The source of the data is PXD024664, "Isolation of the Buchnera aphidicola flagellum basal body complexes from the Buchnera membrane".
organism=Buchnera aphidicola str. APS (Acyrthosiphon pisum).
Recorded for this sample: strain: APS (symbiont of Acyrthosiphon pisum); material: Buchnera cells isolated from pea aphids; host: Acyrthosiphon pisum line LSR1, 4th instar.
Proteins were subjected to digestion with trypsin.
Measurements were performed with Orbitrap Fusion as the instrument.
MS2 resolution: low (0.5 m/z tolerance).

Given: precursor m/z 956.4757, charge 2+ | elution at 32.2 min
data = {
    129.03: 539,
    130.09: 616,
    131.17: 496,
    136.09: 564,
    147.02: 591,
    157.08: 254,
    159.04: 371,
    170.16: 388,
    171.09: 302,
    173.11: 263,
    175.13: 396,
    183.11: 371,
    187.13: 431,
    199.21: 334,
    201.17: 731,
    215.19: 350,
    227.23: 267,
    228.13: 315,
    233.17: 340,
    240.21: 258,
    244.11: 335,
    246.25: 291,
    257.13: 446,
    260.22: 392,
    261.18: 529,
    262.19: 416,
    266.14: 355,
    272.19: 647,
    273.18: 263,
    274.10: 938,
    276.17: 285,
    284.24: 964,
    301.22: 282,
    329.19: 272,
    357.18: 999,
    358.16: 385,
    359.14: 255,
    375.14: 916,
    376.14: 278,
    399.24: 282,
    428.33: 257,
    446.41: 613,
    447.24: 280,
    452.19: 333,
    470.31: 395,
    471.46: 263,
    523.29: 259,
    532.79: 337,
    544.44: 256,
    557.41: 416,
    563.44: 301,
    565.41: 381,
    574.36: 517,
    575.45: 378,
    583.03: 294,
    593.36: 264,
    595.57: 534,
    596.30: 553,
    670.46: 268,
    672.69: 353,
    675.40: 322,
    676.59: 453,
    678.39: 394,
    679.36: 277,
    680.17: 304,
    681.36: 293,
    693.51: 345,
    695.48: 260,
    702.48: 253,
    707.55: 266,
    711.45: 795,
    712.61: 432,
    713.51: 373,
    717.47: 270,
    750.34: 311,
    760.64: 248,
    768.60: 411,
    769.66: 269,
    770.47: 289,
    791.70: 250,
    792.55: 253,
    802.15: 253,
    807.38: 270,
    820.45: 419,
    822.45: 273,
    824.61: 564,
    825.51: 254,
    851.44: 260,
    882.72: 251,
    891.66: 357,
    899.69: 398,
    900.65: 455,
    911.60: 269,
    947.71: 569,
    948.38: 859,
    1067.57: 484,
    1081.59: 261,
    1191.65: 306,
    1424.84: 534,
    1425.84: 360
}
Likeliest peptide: IC(cam)TINNENELHQWIK
Assignment confidence: 99%
Mods: carbamidomethylation on C2
Chemical formula: C83H130N24O26S
Share of listed intensity explained: 29%
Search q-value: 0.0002
From protein: Chaperone protein HtpG (htpG, P57555)
Residues: 580-594
Ion assignments:
129.03: y1-H2O
147.02: y1
159.04: W immonium
246.25: a2
260.22: y2
274.10: b2
357.18: b3-H2O
375.14: b3
376.14: b3 isotope
428.33: y3-H2O
446.41: y3
470.31: b4-H2O
574.36: y4
711.45: y5
712.61: y5 isotope
760.64: y12-H2O++
807.38: y6-NH3
824.61: y6
825.51: y6 isotope
947.71: prec-H2O++
1067.57: y8
1424.84: y11
1425.84: y11 isotope